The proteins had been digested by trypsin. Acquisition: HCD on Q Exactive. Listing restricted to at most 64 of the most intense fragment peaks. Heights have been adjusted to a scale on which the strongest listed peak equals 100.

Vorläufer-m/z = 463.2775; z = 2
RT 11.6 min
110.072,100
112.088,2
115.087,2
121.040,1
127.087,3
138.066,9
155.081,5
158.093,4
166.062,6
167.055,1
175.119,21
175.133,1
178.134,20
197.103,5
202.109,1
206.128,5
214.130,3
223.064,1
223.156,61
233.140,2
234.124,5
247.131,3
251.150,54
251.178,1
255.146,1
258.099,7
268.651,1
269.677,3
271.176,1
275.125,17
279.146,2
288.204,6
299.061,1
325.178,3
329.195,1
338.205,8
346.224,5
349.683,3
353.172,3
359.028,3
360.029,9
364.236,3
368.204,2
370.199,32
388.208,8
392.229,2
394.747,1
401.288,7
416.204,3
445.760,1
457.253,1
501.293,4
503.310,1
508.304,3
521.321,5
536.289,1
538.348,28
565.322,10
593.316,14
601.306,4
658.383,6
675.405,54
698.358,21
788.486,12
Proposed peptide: HLHHLLR
Estimated probability: 99%
Next best: -
Modifications: none
Intensity explained: 71%
Cleavages seen: 6 of 6
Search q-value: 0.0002
Precursor neutral mass: 924.540 Da
Stretches of unproven order: none
Interpreted peaks: 110.07 H immonium, 112.09 R-NH3 immonium, 158.09 y1-NH3, 175.12 y1, 223.16 a2, 233.14 b2-H2O, 247.13 internal HH-CO, 251.15 b2, 269.68 y4++, 271.18 y2-NH3, 275.13 internal HH, 288.20 y2, 338.21 y5++, 364.24 internal HLL, 370.20 b3-H2O, 388.21 b3, 394.75 y6++, 401.29 y3, 501.29 internal LHHL, 521.32 y4-NH3, 538.35 y4, 658.38 y5-NH3, 675.41 y5, 788.49 y6